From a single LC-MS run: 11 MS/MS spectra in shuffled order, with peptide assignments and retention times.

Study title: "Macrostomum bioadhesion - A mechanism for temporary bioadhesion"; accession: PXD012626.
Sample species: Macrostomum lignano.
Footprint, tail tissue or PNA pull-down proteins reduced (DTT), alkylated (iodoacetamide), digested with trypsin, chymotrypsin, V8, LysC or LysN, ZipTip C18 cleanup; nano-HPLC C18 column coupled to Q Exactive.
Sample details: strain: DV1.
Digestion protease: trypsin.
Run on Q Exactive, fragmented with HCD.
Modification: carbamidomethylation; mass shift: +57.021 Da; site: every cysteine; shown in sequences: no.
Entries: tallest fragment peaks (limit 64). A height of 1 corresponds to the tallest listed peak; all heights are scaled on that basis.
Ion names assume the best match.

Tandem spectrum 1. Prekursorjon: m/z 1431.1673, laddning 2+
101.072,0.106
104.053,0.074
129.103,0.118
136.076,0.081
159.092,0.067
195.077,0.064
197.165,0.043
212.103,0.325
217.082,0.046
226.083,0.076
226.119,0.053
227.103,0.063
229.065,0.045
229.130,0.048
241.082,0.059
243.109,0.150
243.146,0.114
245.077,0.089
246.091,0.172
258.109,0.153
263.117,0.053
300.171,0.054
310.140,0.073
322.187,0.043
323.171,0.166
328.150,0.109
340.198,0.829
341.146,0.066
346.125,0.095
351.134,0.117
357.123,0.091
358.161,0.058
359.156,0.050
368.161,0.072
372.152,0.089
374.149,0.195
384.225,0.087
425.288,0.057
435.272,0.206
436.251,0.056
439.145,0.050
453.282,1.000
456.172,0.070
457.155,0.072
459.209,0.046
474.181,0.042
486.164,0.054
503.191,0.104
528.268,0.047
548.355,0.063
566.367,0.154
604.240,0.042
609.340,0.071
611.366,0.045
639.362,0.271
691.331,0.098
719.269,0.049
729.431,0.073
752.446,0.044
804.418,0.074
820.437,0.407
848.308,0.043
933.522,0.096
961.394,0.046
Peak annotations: 453.282 (int(LPNK)); 340.198 (int(PNK)); 820.437 (y6); 639.362 (int(PNKIW)); 374.149 (b3); 246.091 (b2); 328.150 (int(PET)); 101.072 (imm(Q)); 503.191 (b4); 691.331 (int(PETSLY)); 933.522 (y7); 346.125 (int(ETD)); 357.123 (b3-17); 372.152 (int(NQE)); 136.076 (imm(Y)); 104.053 (imm(M)); 310.140 (int(PET-18)); 368.161 (y2); 609.340 (y4); 159.092 (imm(W)); 341.146 (int(NPE)); 358.161 (int(DEL)); 486.164 (b4-17); 359.156 (int(QET)); 719.269 (b6); 528.268 (int(PETSL)); 459.209 (int(TDEL)); 961.394 (b8); 229.065 (b2-17); 848.308 (b7); 474.181 (int(QETD)); 604.240 (b5)
Assignment: MNQETDELYNPETSLYLPNKIWY
Confidence in the match: 0.99
Runners-up: none found
Elution time: 58.0 minutes

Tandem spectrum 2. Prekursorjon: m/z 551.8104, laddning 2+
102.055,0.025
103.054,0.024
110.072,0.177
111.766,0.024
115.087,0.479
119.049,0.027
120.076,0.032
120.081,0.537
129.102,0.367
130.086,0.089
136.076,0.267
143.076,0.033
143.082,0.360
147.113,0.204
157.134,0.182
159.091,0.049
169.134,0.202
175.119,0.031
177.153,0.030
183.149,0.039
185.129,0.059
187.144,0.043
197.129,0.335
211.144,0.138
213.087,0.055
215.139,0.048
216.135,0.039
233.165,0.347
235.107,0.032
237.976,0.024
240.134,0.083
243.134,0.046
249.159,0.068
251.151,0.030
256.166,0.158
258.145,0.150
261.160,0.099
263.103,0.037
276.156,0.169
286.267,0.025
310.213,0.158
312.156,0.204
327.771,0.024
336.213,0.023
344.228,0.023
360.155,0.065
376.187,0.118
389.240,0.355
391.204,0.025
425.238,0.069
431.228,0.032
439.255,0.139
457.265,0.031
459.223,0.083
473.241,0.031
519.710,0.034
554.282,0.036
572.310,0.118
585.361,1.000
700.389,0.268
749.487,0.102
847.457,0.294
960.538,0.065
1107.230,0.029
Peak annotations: 585.361 (y5); 120.081 (imm(F)); 115.087 (a2); 129.102 (y1-18); 143.082 (b2); 389.240 (y3); 233.165 (int(LF-28)); 197.129 (int(PV)); 847.457 (y7); 700.389 (y6); 147.113 (y1); 312.156 (int(DPV)); 169.134 (int(PV-28)); 157.134 (int(AL-28)); 276.156 (y2); 310.213 (int(PVI)); 256.166 (b3); 258.145 (y2-18); 439.255 (int(PVIE)); 376.187 (int(LFD)); 261.160 (int(LF)); 130.086 (y1-17); 459.223 (int(FDPV)); 425.238 (int(DPVI)); 960.538 (y8); 360.155 (int(FDP)); 185.129 (int(AL)); 213.087 (int(DP)); 215.139 (int(IE-28)); 243.134 (int(IE)); 263.103 (int(FD)); 235.107 (int(FD-28)); 473.241 (int(LFDP)); 102.055 (imm(E))
Assignment: AALFDPVIEK
Confidence in the match: 0.99
Runners-up: none found
Elution time: 40.5 minutes

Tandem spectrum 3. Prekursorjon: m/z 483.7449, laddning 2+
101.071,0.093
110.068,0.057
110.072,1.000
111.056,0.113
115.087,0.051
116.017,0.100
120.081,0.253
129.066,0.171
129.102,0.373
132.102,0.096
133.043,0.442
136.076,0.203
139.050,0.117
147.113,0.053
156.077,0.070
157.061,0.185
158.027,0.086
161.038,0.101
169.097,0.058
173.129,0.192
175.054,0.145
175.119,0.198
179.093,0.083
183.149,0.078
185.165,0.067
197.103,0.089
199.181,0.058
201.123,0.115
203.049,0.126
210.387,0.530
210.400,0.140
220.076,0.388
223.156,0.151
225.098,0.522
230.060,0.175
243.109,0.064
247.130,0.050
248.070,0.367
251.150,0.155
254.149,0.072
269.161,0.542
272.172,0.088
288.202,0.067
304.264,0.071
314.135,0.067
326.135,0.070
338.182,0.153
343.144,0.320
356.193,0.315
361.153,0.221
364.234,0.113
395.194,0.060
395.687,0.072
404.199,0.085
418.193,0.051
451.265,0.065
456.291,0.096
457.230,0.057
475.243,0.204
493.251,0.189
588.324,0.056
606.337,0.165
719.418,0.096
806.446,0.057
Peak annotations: 110.072 (imm(H)); 269.161 (y2); 225.098 (int(HS)); 133.043 (a1); 220.076 (a2); 248.070 (b2); 343.144 (b3-18); 356.193 (y3); 361.153 (b3); 475.243 (y4-18); 173.129 (int(SL-28)); 493.251 (y4); 230.060 (b2-18); 606.337 (y5); 251.150 (y2-18); 338.182 (y3-18); 201.123 (int(SL)); 364.234 (int(LLH)); 132.102 (y1); 719.418 (y6); 197.103 (int(HS-28)); 451.265 (int(SLLH)); 806.446 (y7); 588.324 (y5-18); 418.193 (b7^2); 247.130 (y4^2)
Assignment: CSLLHSHI
Confidence in the match: 0.99
Runners-up: none found
Elution time: 26.3 minutes

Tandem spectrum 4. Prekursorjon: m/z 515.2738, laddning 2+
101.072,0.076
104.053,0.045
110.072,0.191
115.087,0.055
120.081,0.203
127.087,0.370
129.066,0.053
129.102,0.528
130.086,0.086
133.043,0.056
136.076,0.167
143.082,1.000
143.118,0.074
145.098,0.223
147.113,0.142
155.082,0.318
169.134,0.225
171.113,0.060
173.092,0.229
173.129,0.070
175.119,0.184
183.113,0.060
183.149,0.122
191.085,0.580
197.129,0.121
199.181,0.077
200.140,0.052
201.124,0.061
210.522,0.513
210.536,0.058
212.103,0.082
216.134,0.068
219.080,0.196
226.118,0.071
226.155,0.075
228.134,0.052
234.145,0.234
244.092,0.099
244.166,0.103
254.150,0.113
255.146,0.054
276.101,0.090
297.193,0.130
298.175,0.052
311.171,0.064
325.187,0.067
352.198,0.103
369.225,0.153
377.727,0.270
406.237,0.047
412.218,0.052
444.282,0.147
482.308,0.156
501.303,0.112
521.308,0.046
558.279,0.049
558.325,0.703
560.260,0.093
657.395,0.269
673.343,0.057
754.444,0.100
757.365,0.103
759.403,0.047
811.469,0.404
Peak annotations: 558.325 (y6); 191.085 (a2); 129.102 (y1-18); 811.469 (y9); 377.727 (y8^2); 657.395 (y7); 234.145 (y2); 219.080 (b2); 444.282 (y4); 147.113 (y1); 254.150 (int(GPV)); 501.303 (y5); 754.444 (y8); 276.101 (b3); 130.086 (y1-17); 212.103 (int(GGP)); 216.134 (y2-18); 325.187 (int(GGPI)); 311.171 (int(GPVG)); 298.175 (int(PIS)); 406.237 (y9^2); 521.308 (int(PVGGPI)); 104.053 (imm(M))
Assignment: SMGPVGGPISK
Confidence in the match: 0.99
Runners-up: none found
Elution time: 26.1 minutes

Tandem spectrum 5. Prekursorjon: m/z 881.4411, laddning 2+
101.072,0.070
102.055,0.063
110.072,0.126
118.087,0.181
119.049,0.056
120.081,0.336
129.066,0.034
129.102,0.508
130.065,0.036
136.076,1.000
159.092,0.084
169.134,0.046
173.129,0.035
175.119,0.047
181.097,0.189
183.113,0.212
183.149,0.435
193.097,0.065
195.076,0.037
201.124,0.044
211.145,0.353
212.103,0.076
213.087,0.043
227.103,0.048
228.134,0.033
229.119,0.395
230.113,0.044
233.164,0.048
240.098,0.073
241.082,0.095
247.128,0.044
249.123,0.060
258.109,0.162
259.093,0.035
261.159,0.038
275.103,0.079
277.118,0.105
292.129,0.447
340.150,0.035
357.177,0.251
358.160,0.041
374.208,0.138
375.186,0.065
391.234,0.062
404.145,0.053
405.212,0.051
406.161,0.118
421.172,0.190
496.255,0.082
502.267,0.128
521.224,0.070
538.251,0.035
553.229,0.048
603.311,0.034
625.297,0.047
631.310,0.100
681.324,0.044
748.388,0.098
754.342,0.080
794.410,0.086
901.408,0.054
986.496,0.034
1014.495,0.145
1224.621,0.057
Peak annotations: 136.076 (imm(Y)); 229.119 (y2-18); 120.081 (imm(F)); 357.177 (y3-18); 421.172 (int(YQE)); 118.087 (y1); 1014.495 (b8); 374.208 (int(PIY)); 502.267 (int(PIYQ)); 406.161 (int(FEE)); 631.310 (int(PIYQE)); 748.388 (y6); 496.255 (b4); 754.342 (b6); 101.072 (imm(Q)); 521.224 (y4-17); 193.097 (a2); 375.186 (y3); 102.055 (imm(E)); 1224.621 (b10); 901.408 (b7); 405.212 (int(KFE)); 553.229 (int(FEEF)); 625.297 (b5); 247.128 (y2); 358.160 (y3-17); 538.251 (y4); 986.496 (a8)
Assignment: GYKFEEFLPIYQEV
Confidence in the match: 0.99
Runners-up: none found
Elution time: 57.9 minutes

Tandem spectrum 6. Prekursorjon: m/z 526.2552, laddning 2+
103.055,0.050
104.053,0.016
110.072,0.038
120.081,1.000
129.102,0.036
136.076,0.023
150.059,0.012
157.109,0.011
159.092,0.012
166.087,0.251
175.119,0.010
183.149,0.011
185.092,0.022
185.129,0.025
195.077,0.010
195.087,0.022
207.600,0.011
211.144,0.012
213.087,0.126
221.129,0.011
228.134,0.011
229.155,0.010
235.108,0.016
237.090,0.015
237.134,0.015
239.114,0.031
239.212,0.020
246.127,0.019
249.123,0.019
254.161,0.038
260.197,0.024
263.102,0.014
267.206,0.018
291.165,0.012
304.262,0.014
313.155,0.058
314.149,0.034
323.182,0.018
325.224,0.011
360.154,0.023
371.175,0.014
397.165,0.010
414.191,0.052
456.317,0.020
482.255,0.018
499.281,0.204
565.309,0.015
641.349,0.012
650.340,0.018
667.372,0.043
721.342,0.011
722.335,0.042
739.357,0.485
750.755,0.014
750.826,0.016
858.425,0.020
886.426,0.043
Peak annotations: 120.081 (imm(F)); 739.357 (b6); 166.087 (y1); 213.087 (int(PD)); 313.155 (y2); 414.191 (b3); 886.426 (b7); 722.335 (b6-17); 254.161 (b2); 360.154 (int(PDF)); 185.092 (int(PD-28)); 858.425 (a7); 235.108 (int(DF-28)); 237.134 (b2-17); 371.175 (int(PCI)); 263.102 (int(DF)); 211.144 (int(IP)); 183.149 (int(IP-28)); 721.342 (b6-18); 397.165 (b3-17)
Assignment: RPCIPDFF
Confidence in the match: 0.90
Runners-up: none found
Elution time: 48.6 minutes

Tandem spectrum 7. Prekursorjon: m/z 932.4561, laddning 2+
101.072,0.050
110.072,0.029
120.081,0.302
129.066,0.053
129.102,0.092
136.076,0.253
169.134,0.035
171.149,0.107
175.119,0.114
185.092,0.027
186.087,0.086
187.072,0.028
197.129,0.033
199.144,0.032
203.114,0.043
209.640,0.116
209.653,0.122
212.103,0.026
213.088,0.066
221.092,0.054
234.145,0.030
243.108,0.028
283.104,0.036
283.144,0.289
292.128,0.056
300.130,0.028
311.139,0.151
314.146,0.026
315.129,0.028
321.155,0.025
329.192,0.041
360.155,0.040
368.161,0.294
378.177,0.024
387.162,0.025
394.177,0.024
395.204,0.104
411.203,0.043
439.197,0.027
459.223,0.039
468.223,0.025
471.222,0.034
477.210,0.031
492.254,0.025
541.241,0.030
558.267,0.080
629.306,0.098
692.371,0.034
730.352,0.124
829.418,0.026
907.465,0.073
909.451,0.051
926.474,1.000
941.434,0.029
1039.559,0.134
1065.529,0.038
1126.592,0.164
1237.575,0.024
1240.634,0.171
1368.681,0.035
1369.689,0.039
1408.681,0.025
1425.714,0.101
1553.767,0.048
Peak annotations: 926.474 (y8); 120.081 (imm(F)); 368.161 (b3); 283.144 (a2); 136.076 (imm(Y)); 1240.634 (y11); 1126.592 (y10); 311.139 (b2); 1039.559 (y9); 730.352 (y6); 175.119 (y1); 395.204 (y3); 1425.714 (y13); 629.306 (y5); 186.087 (int(GQ)); 558.267 (y4); 292.128 (int(YGA)); 221.092 (int(YG)); 129.066 (int(GA)); 909.451 (y8-17); 101.072 (imm(Q)); 1553.767 (y15); 411.203 (a4); 1369.689 (y12 M+1); 1368.681 (y12); 169.134 (int(PV-28)); 197.129 (int(PV)); 541.241 (y4-17); 243.108 (int(QN)); 300.130 (int(GQN)); 439.197 (b4); 829.418 (y7); 314.146 (int(GAGQ)); 387.162 (int(GQNS)); 1408.681 (y13-17); 321.155 (y2-17); 378.177 (y3-17)
Assignment: FYGAGQNSLPVTAYGYR
Confidence in the match: 0.99
Runners-up: none found
Elution time: 40.3 minutes

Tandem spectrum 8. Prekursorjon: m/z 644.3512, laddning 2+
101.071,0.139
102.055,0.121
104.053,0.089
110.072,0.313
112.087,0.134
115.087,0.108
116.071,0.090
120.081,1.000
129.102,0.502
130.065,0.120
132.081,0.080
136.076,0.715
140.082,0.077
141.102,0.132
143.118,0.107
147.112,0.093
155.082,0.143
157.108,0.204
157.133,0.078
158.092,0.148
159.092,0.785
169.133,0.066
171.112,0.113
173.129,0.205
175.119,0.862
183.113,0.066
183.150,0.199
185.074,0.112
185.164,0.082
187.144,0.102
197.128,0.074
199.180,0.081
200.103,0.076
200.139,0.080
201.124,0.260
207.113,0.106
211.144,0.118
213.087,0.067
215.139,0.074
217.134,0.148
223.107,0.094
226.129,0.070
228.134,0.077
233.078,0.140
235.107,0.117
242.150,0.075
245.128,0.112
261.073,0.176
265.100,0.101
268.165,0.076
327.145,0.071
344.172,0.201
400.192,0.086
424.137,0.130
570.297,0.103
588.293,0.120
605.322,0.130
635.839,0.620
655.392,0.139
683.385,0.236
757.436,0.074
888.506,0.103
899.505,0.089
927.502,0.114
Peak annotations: 120.081 (imm(F)); 175.119 (y1); 159.092 (imm(W)); 635.839 (parent-17^2); 683.385 (b6); 157.108 (y1-18); 344.172 (y2-17); 158.092 (y1-17); 112.087 (imm(R-17)); 605.322 (y4); 102.055 (imm(E)); 588.293 (y4-17); 927.502 (b8); 570.297 (b5); 888.506 (y7); 899.505 (a8); 400.192 (b3)
Assignment: RNEGLLPFWR
Confidence in the match: 0.98
Runners-up: none found
Elution time: 46.3 minutes

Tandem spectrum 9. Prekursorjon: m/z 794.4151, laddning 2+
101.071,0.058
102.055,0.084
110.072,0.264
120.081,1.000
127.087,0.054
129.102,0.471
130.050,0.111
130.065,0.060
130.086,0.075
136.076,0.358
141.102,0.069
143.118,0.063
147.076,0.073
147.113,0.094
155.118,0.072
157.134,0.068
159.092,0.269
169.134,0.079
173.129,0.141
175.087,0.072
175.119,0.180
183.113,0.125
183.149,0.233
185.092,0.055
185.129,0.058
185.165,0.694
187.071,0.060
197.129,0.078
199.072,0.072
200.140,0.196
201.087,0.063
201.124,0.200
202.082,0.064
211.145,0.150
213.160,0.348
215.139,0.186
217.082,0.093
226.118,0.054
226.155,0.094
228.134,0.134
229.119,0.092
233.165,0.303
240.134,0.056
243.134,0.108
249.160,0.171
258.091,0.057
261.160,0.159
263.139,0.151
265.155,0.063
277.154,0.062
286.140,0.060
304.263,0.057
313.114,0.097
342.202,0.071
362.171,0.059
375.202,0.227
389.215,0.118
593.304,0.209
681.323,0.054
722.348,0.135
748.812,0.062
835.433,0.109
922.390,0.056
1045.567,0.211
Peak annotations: 120.081 (imm(F)); 185.165 (a2); 129.102 (y1-18); 213.160 (b2); 1045.567 (y10); 593.304 (y6); 201.124 (y2-17); 200.140 (y2-18); 722.348 (y7); 389.215 (y4); 835.433 (y8); 147.113 (y1); 102.055 (imm(E)); 130.086 (y1-17); 342.202 (b3)
Assignment: IVESNPLLEGFGNAK
Confidence in the match: 0.90
Runners-up: none found
Elution time: 44.7 minutes

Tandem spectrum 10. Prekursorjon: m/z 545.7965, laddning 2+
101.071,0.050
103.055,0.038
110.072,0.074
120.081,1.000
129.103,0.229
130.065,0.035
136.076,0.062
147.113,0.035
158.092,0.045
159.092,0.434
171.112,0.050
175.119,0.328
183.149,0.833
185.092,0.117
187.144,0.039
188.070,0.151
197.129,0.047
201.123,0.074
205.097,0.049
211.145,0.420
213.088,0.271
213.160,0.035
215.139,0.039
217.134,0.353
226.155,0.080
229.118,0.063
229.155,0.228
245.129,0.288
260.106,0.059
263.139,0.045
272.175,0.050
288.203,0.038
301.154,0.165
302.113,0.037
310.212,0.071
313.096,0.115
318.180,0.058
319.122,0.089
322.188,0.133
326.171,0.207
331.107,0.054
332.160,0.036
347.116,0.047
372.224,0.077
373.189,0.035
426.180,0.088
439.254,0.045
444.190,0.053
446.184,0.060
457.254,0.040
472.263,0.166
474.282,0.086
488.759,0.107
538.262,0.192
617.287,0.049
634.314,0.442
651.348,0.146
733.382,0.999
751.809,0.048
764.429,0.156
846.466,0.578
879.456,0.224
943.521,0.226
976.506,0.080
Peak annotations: 120.081 (imm(F)); 733.382 (y5); 183.149 (int(PI-28)); 846.466 (y6); 634.314 (y4); 159.092 (imm(W)); 211.145 (int(PI)); 217.134 (a2); 175.119 (y1); 245.129 (b2); 943.521 (y7); 472.263 (y7^2); 319.122 (int(CW-28)); 474.282 (y3); 310.212 (int(PIV)); 446.184 (int(VCW)); 260.106 (int(VC)); 617.287 (y4-17); 347.116 (int(CW)); 158.092 (y1-17); 457.254 (y3-17); 288.203 (y2); 213.160 (int(IV)); 373.189 (int(IVC))
Assignment: FPIVCWIR
Confidence in the match: 0.99
Runners-up: none found
Elution time: 51.3 minutes

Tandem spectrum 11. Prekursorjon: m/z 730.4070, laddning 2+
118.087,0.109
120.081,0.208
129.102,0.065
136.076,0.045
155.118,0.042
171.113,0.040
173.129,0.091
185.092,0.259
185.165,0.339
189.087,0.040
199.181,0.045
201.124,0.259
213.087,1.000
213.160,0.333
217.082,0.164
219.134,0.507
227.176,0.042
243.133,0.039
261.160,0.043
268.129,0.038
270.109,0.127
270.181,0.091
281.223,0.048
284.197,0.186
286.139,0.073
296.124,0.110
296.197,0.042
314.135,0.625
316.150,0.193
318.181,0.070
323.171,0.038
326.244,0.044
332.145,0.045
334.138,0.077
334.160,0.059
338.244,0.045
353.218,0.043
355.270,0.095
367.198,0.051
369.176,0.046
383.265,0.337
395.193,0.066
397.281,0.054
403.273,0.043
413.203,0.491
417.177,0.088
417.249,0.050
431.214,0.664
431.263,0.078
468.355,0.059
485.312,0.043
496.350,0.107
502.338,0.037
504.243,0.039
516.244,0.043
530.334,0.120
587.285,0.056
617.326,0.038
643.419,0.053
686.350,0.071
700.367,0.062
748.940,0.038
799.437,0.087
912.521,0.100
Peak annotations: 213.087 (int(PD)); 431.214 (y4); 314.135 (int(PDT)); 219.134 (y2); 413.203 (y4-18); 185.165 (a2); 383.265 (b4); 213.160 (b2); 201.124 (y2-18); 185.092 (int(PD-28)); 120.081 (imm(F)); 316.150 (y3-18); 284.197 (int(IGL)); 217.082 (int(DT)); 296.124 (int(PDT-18)); 118.087 (y1); 496.350 (b5); 912.521 (b9-18); 355.270 (a4); 270.181 (int(VIG)); 431.263 (int(IGLF)); 334.138 (int(FGE)); 318.181 (int(GLF)); 334.160 (y3); 468.355 (a5); 643.419 (b6); 326.244 (b3); 261.160 (int(LF)); 171.113 (int(IG)); 189.087 (int(DT-28))
Assignment: IVIGLFGETVPDTV
Confidence in the match: 0.99
Runners-up: none found
Elution time: 61.9 minutes